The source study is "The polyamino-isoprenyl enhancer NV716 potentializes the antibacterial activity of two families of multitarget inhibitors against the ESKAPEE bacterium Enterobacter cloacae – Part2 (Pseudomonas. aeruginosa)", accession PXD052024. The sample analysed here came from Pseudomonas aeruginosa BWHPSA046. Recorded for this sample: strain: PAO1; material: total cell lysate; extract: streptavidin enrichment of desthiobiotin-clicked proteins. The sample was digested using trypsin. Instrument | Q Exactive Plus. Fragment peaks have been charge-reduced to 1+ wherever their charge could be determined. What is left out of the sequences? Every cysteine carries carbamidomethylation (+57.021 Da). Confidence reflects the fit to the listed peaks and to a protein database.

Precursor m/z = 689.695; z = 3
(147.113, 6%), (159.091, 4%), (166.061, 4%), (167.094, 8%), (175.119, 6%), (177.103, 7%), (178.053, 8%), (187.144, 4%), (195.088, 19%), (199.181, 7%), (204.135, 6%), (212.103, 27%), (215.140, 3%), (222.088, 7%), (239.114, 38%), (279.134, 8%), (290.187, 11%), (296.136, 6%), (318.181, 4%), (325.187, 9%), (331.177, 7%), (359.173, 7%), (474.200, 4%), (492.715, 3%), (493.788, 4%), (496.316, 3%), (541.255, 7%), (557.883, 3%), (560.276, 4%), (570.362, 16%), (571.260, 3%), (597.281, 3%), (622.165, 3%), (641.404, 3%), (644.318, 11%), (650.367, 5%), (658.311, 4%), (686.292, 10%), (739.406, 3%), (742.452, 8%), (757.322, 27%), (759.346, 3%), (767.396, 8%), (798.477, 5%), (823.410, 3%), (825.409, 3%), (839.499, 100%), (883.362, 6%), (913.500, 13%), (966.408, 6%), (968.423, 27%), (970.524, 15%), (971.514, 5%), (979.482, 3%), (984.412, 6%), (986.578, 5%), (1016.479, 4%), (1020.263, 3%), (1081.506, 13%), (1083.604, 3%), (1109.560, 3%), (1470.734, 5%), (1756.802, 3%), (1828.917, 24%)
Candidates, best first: {"GHASFADAPNLFPTAPVGAVK": "99%"}
PTMs: none | Formula: C95H143N25O27 | Calculated monoisotopic mass: 2066.0585 Da | Share of listed intensity explained: 50% | Cleavages seen: 11 of 20 | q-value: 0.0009 | Residues the ladder does not order: G1-H2, A3-A6, P9-N10, P16-V20
Fragment assignments:
147.113,y1
570.362,y6
641.404,y7
742.452,y8
839.499,y9
986.578,y10
493.788,y10 2+
195.088,b2
571.260,b6
686.292,b7
757.322,b8
968.423,b10
1081.506,b11
541.255,b11 2+
167.094,a2
212.103,internal PN
296.136,internal HAS
325.187,internal PNL